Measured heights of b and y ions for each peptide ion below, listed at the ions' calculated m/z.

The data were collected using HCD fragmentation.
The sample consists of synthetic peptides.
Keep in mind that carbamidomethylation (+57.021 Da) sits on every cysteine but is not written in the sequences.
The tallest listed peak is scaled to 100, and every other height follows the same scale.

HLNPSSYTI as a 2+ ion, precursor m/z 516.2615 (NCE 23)
900.421 (47) = b8+
799.373 (97) = b7+
781.373 (19) = y7+
636.310 (33) = b6+
450.714 (19) = b8++
233.150 (100) = y2+
132.102 (41) = y1+

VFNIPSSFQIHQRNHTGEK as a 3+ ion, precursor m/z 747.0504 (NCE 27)
1070.538 (1) = y18++
997.004 (21) = y17++
939.982 (8) = y16++
883.440 (100) = y15++
834.914 (5) = y14++
791.398 (2) = y13++
474.271 (1) = b4+
434.225 (1) = y4+
361.187 (24) = b3+
247.144 (8) = b2+
147.113 (1) = y1+

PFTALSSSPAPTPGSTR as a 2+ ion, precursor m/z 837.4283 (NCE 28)
1576.797 (3) = y16+
1429.728 (15) = y15+
1328.680 (12) = y14+
1257.643 (22) = y13+
1157.584 (5) = b12+
1144.559 (71) = y12+
1057.527 (33) = y11+
970.495 (34) = y10+
959.483 (7) = b10+
883.463 (100) = y9+
791.393 (12) = b8+
786.410 (5) = y8+
715.373 (27) = y7+
715.368 (27) = y15++
704.361 (5) = b7+
618.321 (5) = y6+
617.329 (15) = b6+
530.297 (24) = b5+
517.273 (30) = y5+
420.220 (2) = y4+
417.213 (35) = b4+
346.176 (22) = b3+
276.167 (2) = y2+
245.128 (16) = b2+
175.119 (3) = y1+

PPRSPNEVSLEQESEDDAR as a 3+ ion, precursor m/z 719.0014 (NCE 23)
1278.544 (21) = y11+
1191.512 (9) = y10+
1078.428 (38) = y9+
1077.569 (12) = b10+
1029.472 (2) = y18++
964.485 (10) = b9+
955.424 (96) = b17++
949.386 (57) = y8+
897.911 (5) = b16++
877.453 (18) = b8+
840.397 (14) = b15++
821.327 (52) = y7+
778.384 (12) = b7+
775.876 (13) = b14++
732.360 (90) = b13++
692.285 (69) = y6+
689.310 (2) = y12++
667.839 (72) = b12++
639.776 (12) = y11++
605.253 (19) = y5+
603.809 (100) = b11++
596.260 (8) = y10++
539.718 (6) = y9++
539.288 (35) = b10++
482.746 (41) = b9++
476.210 (16) = y4+
475.197 (14) = y8++
439.230 (48) = b8++
389.696 (18) = b7++
361.183 (8) = y3+
351.214 (2) = b3+
246.156 (74) = y2+
175.119 (6) = y1+

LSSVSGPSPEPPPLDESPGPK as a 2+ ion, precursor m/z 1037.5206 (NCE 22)
1687.817 (7) = y17+
1676.801 (5) = b17+
1600.785 (8) = y16+
1589.769 (3) = b16+
1543.764 (15) = y15+
1460.727 (3) = b15+
1446.711 (3) = y14+
1359.679 (43) = y13+
1345.700 (1) = b14+
1262.626 (2) = y12+
1135.563 (4) = b12+
1133.584 (100) = y11+
1038.510 (89) = b11+
1036.531 (9) = y10+
980.979 (2) = y20++
941.457 (57) = b10+
939.478 (4) = y9+
937.463 (11) = y19++
893.947 (7) = y18++
844.412 (50) = y17++
800.896 (44) = y16++
772.386 (30) = y15++
729.341 (3) = y7+
723.859 (1) = y14++
715.362 (20) = b8+
680.343 (8) = y13++
628.330 (1) = b7+
614.314 (5) = y6+
567.295 (5) = y11++
531.277 (5) = b6+
485.272 (8) = y5+
474.256 (4) = b5+
398.240 (14) = y4+
387.224 (3) = b4+
301.187 (1) = y3+
288.155 (1) = b3+
244.166 (2) = y2+
201.123 (1) = b2+

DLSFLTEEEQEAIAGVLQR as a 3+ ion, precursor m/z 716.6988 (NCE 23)
1392.617 (12) = b12+
1321.579 (5) = b11+
956.552 (4) = y9+
916.973 (7) = y16++
843.439 (10) = y15++
827.510 (9) = y8+
806.393 (5) = b7+
786.897 (14) = y14++
756.473 (27) = y7+
736.373 (6) = y13++
677.350 (12) = b6+
643.389 (81) = y6+
576.303 (17) = b5+
572.352 (100) = y5+
542.809 (4) = y10++
515.330 (20) = y4+
463.219 (9) = b4+
416.262 (23) = y3+
378.740 (10) = y7++
322.198 (5) = y6++
316.150 (8) = b3+
303.178 (16) = y2+
229.118 (17) = b2+
175.119 (10) = y1+

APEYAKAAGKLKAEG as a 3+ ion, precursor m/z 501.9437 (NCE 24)
844.489 (3) = y9+
773.452 (3) = y8+
716.893 (31) = y14++
702.414 (5) = y7+
668.367 (100) = y13++
650.375 (5) = b13++
614.856 (6) = b12++
603.846 (46) = y12++
532.240 (2) = b5+
522.314 (17) = y11++
517.298 (7) = y5+
494.267 (4) = b10++
486.795 (4) = y10++
461.203 (3) = b4+
422.748 (4) = y9++
404.214 (3) = y4+
401.708 (3) = b8++
387.229 (3) = y8++
366.190 (1) = b7++
351.711 (2) = y7++
330.671 (2) = b6++
323.200 (1) = y6++
298.140 (9) = b3+
276.119 (1) = y3+
169.097 (21) = b2+

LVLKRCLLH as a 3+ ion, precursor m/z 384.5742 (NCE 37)
939.556 (1) = y7+
883.555 (5) = b7+
826.472 (6) = y6+
770.471 (4) = b6+
698.377 (3) = y5+
470.281 (5) = y7++
413.739 (3) = y6++
269.161 (5) = y2+
213.160 (3) = b2+
156.077 (100) = y1+

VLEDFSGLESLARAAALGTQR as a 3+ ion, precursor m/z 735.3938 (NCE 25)
1053.053 (7) = y20++
996.511 (100) = y19++
990.478 (1) = b9+
931.990 (42) = y18++
900.978 (1) = b18++
874.476 (22) = y17++
872.467 (1) = b17++
861.435 (2) = b8+
815.925 (1) = b16++
800.942 (47) = y16++
787.442 (2) = y8+
780.407 (1) = b15++
757.426 (29) = y15++
748.351 (1) = b7+
728.915 (4) = y14++
716.405 (2) = y7+
709.370 (1) = b13++
691.330 (3) = b6+
672.373 (10) = y13++
645.368 (4) = y6+
607.852 (8) = y12++
604.298 (6) = b5+
574.331 (2) = y5+
564.336 (2) = y11++
507.794 (3) = y10++
472.275 (1) = y9++
461.247 (5) = y4+
457.229 (6) = b4+
342.202 (8) = b3+
213.160 (43) = b2+
175.119 (1) = y1+